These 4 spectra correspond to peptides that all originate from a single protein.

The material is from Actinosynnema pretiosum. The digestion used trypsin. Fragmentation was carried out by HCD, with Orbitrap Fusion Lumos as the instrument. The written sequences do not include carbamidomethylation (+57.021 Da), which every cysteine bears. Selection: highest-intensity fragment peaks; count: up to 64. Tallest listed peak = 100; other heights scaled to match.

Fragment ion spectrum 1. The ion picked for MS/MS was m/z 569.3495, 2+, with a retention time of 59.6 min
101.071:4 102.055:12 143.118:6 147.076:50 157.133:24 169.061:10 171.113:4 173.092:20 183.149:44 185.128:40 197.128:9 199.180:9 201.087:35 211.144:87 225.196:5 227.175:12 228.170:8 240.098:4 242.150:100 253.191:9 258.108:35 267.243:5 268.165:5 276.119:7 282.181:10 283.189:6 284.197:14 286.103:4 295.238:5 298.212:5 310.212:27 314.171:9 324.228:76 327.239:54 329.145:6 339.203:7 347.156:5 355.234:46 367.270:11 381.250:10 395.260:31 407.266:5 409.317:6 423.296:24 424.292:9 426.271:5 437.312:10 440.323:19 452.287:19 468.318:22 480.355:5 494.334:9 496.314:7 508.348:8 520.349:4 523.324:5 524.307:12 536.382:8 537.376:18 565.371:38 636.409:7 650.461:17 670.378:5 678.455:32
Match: LAGLLPLLAEGA (99%)
Identified fragments: y2 at 147.076; y3 at 276.119; y4 at 347.156; y7 at 670.378; b2 at 185.128; b3 at 242.150; b4 at 355.234; b5 at 468.318; b6 at 565.371; b7 at 678.455; y3-H2O at 258.108; y4-H2O at 329.145; a2 at 157.133; a4 at 327.239; a5 at 440.323; a6 at 537.376; a7 at 650.461; internal-GLL at 284.197; internal-LLA at 298.212; internal-LAE at 314.171; internal-LLP at 324.228; internal-GLLP at 381.250; internal-LLPL at 437.312; internal-PLLAE at 524.307; immonium E at 102.055

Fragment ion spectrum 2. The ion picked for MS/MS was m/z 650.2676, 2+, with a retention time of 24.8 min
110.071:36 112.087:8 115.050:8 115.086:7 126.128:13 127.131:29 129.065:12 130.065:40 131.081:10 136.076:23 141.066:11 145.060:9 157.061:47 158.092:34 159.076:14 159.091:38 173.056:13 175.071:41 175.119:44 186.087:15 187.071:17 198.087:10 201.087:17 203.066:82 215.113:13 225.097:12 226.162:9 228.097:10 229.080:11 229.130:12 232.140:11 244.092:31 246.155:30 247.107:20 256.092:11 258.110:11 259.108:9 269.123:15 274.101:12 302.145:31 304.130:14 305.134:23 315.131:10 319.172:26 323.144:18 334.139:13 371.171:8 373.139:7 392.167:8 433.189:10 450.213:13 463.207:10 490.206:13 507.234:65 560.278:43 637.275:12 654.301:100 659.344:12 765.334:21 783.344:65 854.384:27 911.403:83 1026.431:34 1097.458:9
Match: SDADGAEFGMSGR (99%)
Identified fragments: y1 at 175.119; y2 at 232.140; y3 at 319.172; y4 at 450.213; y5 at 507.234; y6 at 654.301; y7 at 783.344; y8 at 854.384; y9 at 911.403; y10 at 1026.431; y11 at 1097.458; b2 at 203.066; b3 at 274.101; y1-NH3 at 158.092; y2-NH3 at 215.113; y3-NH3 at 302.145; y4-NH3 at 433.189; y5-NH3 at 490.206; y6-NH3 at 637.275; y7-H2O at 765.334; b3-H2O at 256.092; a2 at 175.071; internal-GA at 129.065; internal-SG at 145.060; internal-DA-CO at 159.076; internal-DG at 173.056; internal-DA at 187.071; internal-AE at 201.087; internal-ADG at 244.092; internal-GAE at 258.110; internal-ADGA at 315.131; internal-EFG at 334.139; immonium R-NH3 at 112.087

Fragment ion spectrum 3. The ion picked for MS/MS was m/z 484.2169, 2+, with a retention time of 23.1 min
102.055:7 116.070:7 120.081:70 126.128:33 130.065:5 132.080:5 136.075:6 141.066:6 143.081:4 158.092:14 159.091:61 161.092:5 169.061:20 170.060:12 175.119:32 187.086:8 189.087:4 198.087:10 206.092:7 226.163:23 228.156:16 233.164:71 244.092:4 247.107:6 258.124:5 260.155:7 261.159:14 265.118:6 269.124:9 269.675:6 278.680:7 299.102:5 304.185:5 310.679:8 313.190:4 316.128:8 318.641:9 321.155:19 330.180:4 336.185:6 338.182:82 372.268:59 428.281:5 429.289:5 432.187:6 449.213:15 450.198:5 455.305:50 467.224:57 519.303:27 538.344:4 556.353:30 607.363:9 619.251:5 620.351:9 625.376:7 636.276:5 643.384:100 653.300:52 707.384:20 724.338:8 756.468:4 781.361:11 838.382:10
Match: EGGAWEYR (99%)
Identified fragments: y1 at 175.119; y2 at 338.182; y3 at 467.224; y4 at 653.300; y5 at 724.338; y6 at 781.361; y7 at 838.382; b3 at 244.092; y1-NH3 at 158.092; y2-NH3 at 321.155; y3-H2O at 449.213; y3-NH3 at 450.198; y4-NH3 at 636.276; y4-NH3^2+ at 318.641; b2-H2O at 169.061; a1 at 102.055; immonium Y at 136.075; immonium W at 159.091

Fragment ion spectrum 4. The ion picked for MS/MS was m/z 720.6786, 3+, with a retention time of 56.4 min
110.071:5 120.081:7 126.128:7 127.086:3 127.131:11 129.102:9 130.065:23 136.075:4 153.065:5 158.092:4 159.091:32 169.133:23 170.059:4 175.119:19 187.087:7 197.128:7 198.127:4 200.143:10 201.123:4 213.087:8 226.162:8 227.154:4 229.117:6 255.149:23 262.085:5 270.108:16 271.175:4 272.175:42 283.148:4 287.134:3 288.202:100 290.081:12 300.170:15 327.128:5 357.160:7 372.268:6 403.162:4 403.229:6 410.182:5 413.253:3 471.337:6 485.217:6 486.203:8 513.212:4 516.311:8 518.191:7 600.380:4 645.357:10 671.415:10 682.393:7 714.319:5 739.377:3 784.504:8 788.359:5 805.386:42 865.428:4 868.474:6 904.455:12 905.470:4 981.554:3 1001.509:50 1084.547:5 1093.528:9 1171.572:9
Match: WLLGPDGWSM[Oxidation]PVCEIDLR (98%)
Identified fragments: y1 at 175.119; y2 at 288.202; y3 at 403.229; y4 at 516.311; y5 at 645.357; y6 at 805.386; y7 at 904.455; y8 at 1001.509; b2 at 300.170; b3 at 413.253; b7 at 739.377; y1-NH3 at 158.092; y2-NH3 at 271.175; y6-NH3 at 788.359; y9-CH4SO at 1084.547; y10-CH4SO at 1171.572; a2 at 272.175; internal-PV-CO at 169.133; internal-PV at 197.128; internal-ID-CO at 201.123; internal-PD at 213.087; internal-ID at 229.117; internal-CE-CO at 262.085; internal-GPD at 270.108; internal-CE at 290.081; internal-GPDG at 327.128; internal-PVC at 357.160; internal-CEI at 403.162; internal-PVCE at 486.203; internal-CEID at 518.191; immonium W at 159.091

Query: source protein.
SRPBCC domain-containing protein (KCV87_25035, A0AA45L3E4).

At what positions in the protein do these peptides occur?
WLLGPDGWSMPVCEIDLR (67-84), EGGAWEYR (85-92), SDADGAEFGMSGR (95-107), LAGLLPLLAEGA (175-186).

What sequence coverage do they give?
They cover 27% of the protein, 51 of its 186 residues.